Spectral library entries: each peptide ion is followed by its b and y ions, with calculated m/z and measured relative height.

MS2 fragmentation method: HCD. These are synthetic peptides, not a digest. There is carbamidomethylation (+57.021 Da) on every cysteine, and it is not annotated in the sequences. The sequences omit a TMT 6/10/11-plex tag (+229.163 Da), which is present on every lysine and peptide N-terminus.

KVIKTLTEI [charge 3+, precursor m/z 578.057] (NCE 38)
m/z 132.102 intensiteit 37 (y1)
m/z 261.145 intensiteit 5 (y2)
m/z 294.218 intensiteit 79 (b1^2)
m/z 343.752 intensiteit 100 (b2^2)
m/z 362.192 intensiteit 16 (y3)
m/z 400.294 intensiteit 58 (b3^2)
m/z 578.923 intensiteit 74 (b4^2)
m/z 587.428 intensiteit 32 (b1)
m/z 629.447 intensiteit 68 (b5^2)
m/z 685.989 intensiteit 79 (b6^2)
m/z 686.497 intensiteit 74 (b2)
m/z 736.513 intensiteit 100 (b7^2)
m/z 799.581 intensiteit 16 (b3)
m/z 801.034 intensiteit 74 (b8^2)
m/z 933.582 intensiteit 47 (y6)
m/z 1046.666 intensiteit 26 (y7)
m/z 1145.734 intensiteit 26 (y8)

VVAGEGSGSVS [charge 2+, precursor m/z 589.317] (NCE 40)
m/z 106.050 intensiteit 5 (y1)
m/z 205.118 intensiteit 18 (y2)
m/z 329.239 intensiteit 70 (b1)
m/z 428.307 intensiteit 86 (b2)
m/z 499.344 intensiteit 100 (b3)
m/z 556.366 intensiteit 97 (b4)
m/z 685.408 intensiteit 95 (b5)
m/z 742.430 intensiteit 86 (b6)
m/z 829.462 intensiteit 27 (b7)
m/z 886.483 intensiteit 33 (b8)
m/z 973.515 intensiteit 20 (b9)

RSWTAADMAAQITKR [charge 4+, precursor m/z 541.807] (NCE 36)
m/z 175.119 intensiteit 32 (y1)
m/z 193.639 intensiteit 7 (b1^2)
m/z 237.155 intensiteit 9 (b2^2)
m/z 266.692 intensiteit 2 (y2^2)
m/z 317.216 intensiteit 4 (y3^2)
m/z 330.195 intensiteit 2 (b3^2)
m/z 373.758 intensiteit 2 (y4^2)
m/z 380.719 intensiteit 11 (b4^2)
m/z 386.271 intensiteit 2 (b1)
m/z 416.237 intensiteit 11 (b5^2)
m/z 451.756 intensiteit 10 (b6^2)
m/z 473.303 intensiteit 16 (b2)
m/z 508.824 intensiteit 32 (y7^2)
m/z 509.269 intensiteit 100 (b7^2)
m/z 532.377 intensiteit 2 (y2)
m/z 574.345 intensiteit 57 (y8^2)
m/z 574.790 intensiteit 25 (b8^2)
m/z 610.308 intensiteit 52 (b9^2)
m/z 631.858 intensiteit 45 (y9^2)
m/z 633.424 intensiteit 4 (y3)
m/z 645.827 intensiteit 26 (b10^2)
m/z 664.036 intensiteit 13 (b14^3)
m/z 667.377 intensiteit 54 (y10^2)
m/z 702.895 intensiteit 33 (y11^2)
m/z 709.856 intensiteit 19 (b11^2)
m/z 746.509 intensiteit 2 (y4)
m/z 753.419 intensiteit 10 (y12^2)
m/z 760.430 intensiteit 2 (b4)
m/z 766.398 intensiteit 2 (b12^2)
m/z 846.459 intensiteit 3 (y13^2)
m/z 874.567 intensiteit 2 (y5)
m/z 889.975 intensiteit 2 (y14^2)
m/z 945.604 intensiteit 2 (y6)
m/z 1017.531 intensiteit 4 (b7)
m/z 1219.609 intensiteit 2 (b9)
m/z 1290.646 intensiteit 2 (b10)

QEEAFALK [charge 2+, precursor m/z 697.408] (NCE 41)
m/z 358.229 intensiteit 42 (b1)
m/z 376.276 intensiteit 100 (y1)
m/z 487.271 intensiteit 44 (b2)
m/z 489.360 intensiteit 41 (y2)
m/z 560.397 intensiteit 33 (y3)
m/z 616.314 intensiteit 58 (b3)
m/z 687.351 intensiteit 67 (b4)
m/z 707.465 intensiteit 35 (y4)
m/z 778.502 intensiteit 20 (y5)
m/z 834.419 intensiteit 53 (b5)
m/z 905.457 intensiteit 53 (b6)
m/z 1018.541 intensiteit 23 (b7)
m/z 1036.588 intensiteit 18 (y7)

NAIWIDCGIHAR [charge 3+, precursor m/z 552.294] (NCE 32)
m/z 175.119 intensiteit 9 (y1)
m/z 192.111 intensiteit 7 (y3^2)
m/z 246.156 intensiteit 9 (y2)
m/z 248.653 intensiteit 1 (y4^2)
m/z 277.164 intensiteit 3 (y5^2)
m/z 344.213 intensiteit 4 (b1)
m/z 357.179 intensiteit 16 (y6^2)
m/z 383.215 intensiteit 20 (y3)
m/z 414.693 intensiteit 11 (y7^2)
m/z 415.250 intensiteit 35 (b2)
m/z 471.235 intensiteit 6 (y8^2)
m/z 496.299 intensiteit 10 (y4)
m/z 528.334 intensiteit 100 (b3)
m/z 553.320 intensiteit 26 (y5)
m/z 564.274 intensiteit 2 (y9^2)
m/z 705.364 intensiteit 2 (b10^2)
m/z 713.351 intensiteit 37 (y6)
m/z 714.414 intensiteit 64 (b4)
m/z 827.498 intensiteit 7 (b5)
m/z 828.378 intensiteit 77 (y7)
m/z 941.462 intensiteit 24 (y8)
m/z 1127.542 intensiteit 8 (y9)
m/z 1159.577 intensiteit 5 (b8)
m/z 1272.661 intensiteit 2 (b9)

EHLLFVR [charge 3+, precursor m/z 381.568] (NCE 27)
m/z 175.119 intensiteit 13 (y1)
m/z 248.639 intensiteit 33 (b2^2)
m/z 267.674 intensiteit 2 (y4^2)
m/z 274.187 intensiteit 8 (y2)
m/z 305.182 intensiteit 19 (b3^2)
m/z 324.216 intensiteit 1 (y5^2)
m/z 359.213 intensiteit 23 (b1)
m/z 361.724 intensiteit 6 (b4^2)
m/z 392.745 intensiteit 2 (y6^2)
m/z 421.256 intensiteit 70 (y3)
m/z 435.258 intensiteit 2 (b5^2)
m/z 496.272 intensiteit 100 (b2)
m/z 534.340 intensiteit 66 (y4)
m/z 609.356 intensiteit 13 (b3)
m/z 647.424 intensiteit 10 (y5)

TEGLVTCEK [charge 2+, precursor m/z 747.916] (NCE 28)
m/z 331.218 intensiteit 58 (b1)
m/z 376.276 intensiteit 87 (y1)
m/z 460.260 intensiteit 100 (b2)
m/z 505.318 intensiteit 24 (y2)
m/z 517.282 intensiteit 27 (b3)
m/z 630.366 intensiteit 68 (b4)
m/z 665.349 intensiteit 38 (y3)
m/z 729.434 intensiteit 93 (b5)
m/z 766.397 intensiteit 99 (y4)
m/z 830.482 intensiteit 23 (b6)
m/z 865.465 intensiteit 48 (y5)
m/z 978.549 intensiteit 15 (y6)
m/z 990.513 intensiteit 8 (b7)
m/z 1035.571 intensiteit 58 (y7)
m/z 1119.555 intensiteit 37 (b8)
m/z 1164.613 intensiteit 29 (y8)

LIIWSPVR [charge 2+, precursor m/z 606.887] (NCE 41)
m/z 175.119 intensiteit 100 (y1)
m/z 274.187 intensiteit 3 (y2)
m/z 343.254 intensiteit 93 (b1)
m/z 371.240 intensiteit 23 (y3)
m/z 456.338 intensiteit 91 (b2)
m/z 458.272 intensiteit 16 (y4)
m/z 569.422 intensiteit 83 (b3)
m/z 644.352 intensiteit 23 (y5)
m/z 755.502 intensiteit 27 (b4)
m/z 757.436 intensiteit 29 (y6)
m/z 842.534 intensiteit 33 (b5)
m/z 870.520 intensiteit 34 (y7)
m/z 939.586 intensiteit 1 (b6)

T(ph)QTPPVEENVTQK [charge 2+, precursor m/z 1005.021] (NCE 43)
m/z 376.276 intensiteit 100 (y1)
m/z 411.184 intensiteit 37 (b1)
m/z 504.334 intensiteit 59 (y2)
m/z 539.243 intensiteit 9 (b2)
m/z 605.382 intensiteit 97 (y3)
m/z 685.380 intensiteit 12 (y10^2)
m/z 704.450 intensiteit 22 (y4)
m/z 818.493 intensiteit 28 (y5)
m/z 947.536 intensiteit 12 (y6)
m/z 1076.578 intensiteit 16 (y7)
m/z 1175.647 intensiteit 5 (y8)
m/z 1272.700 intensiteit 13 (y9)
m/z 1369.752 intensiteit 18 (y10)

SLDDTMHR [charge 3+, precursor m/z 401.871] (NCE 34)
m/z 156.593 intensiteit 18 (y2^2)
m/z 175.119 intensiteit 71 (y1)
m/z 222.113 intensiteit 11 (y3^2)
m/z 272.637 intensiteit 12 (y4^2)
m/z 312.178 intensiteit 100 (y2)
m/z 317.202 intensiteit 63 (b1)
m/z 330.150 intensiteit 5 (y5^2)
m/z 430.286 intensiteit 61 (b2)
m/z 443.218 intensiteit 78 (y3)
m/z 544.266 intensiteit 33 (y4)
m/z 545.313 intensiteit 77 (b3)
m/z 659.293 intensiteit 13 (y5)
m/z 660.340 intensiteit 88 (b4)
m/z 761.388 intensiteit 17 (b5)
m/z 774.320 intensiteit 6 (y6)

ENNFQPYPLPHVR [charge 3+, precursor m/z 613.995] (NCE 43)
m/z 175.119 intensiteit 16 (y1)
m/z 254.653 intensiteit 4 (y4^2)
m/z 274.187 intensiteit 3 (y2)
m/z 359.213 intensiteit 13 (b1)
m/z 411.246 intensiteit 3 (y3)
m/z 473.256 intensiteit 32 (b2)
m/z 508.299 intensiteit 28 (y4)
m/z 587.299 intensiteit 100 (b3)
m/z 621.383 intensiteit 3 (y5)
m/z 718.436 intensiteit 53 (y6)
m/z 734.367 intensiteit 25 (b4)
m/z 862.426 intensiteit 17 (b5)
m/z 881.499 intensiteit 5 (y7)
m/z 978.552 intensiteit 27 (y8)